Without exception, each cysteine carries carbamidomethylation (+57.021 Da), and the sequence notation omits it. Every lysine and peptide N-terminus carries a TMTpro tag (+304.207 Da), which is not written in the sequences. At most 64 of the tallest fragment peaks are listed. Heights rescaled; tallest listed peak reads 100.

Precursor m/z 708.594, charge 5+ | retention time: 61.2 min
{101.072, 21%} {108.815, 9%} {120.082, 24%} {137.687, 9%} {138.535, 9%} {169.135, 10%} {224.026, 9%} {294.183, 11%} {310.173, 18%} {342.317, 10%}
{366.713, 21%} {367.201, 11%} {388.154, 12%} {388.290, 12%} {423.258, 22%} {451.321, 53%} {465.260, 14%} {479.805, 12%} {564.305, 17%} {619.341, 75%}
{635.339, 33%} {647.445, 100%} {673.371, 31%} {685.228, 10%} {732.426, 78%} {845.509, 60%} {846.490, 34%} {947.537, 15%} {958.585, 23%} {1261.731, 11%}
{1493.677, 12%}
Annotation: 101.072 [immonium Q]; 120.082 [immonium F]; 451.321 [y1]; 619.341 [b3]; 647.445 [y3]; 732.426 [b4]; 845.509 [b5]; 958.585 [b6]
Top hit: GEQILLSDNAASLAVQAFLQMCNLPVK (60%); anything else (40%)
Neutral mass: 3537.934 Da

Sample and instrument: Source organism: Mus musculus. The sample: material: medial prefrontal cortex. Peptides were produced with trypsin as the protease. Run on Orbitrap Fusion Lumos.